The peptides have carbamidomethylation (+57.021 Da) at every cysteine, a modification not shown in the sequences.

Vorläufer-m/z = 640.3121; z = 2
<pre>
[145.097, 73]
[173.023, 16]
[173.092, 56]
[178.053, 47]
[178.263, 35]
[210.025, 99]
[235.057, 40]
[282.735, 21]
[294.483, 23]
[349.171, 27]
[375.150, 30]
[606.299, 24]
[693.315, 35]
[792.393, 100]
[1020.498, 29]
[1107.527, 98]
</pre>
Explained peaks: 349.171: y3 +SDK, 693.315: y6 +SWA, 792.393: y7 +V, 1020.498: y9 +DI, 1107.527: y10 +S, 173.092: b2 +TA, 375.150: b4 +SD, 145.097: a2
ID: TASDIVSWASDK, 99%
Modified residues: none
Chemical formula: C55H86N14O21
Theoretical neutral mass: 1278.6092 Da
Precursor mass error: +0.4 ppm
Matched intensity: 59%
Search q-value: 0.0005
Species: Drosophila melanogaster
Residues the ladder does not order: T1-A2, S7-A9, S10-K12

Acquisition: Sample: Drosophila melanogaster. The sample: strain: S2 cell line; material: cells; extract: anti-HA immunoprecipitate, in-gel digest. Proteolysis was carried out with trypsin. The instrument used was Orbitrap Fusion Lumos. Fragment peaks have been charge-reduced to 1+ wherever their charge could be determined.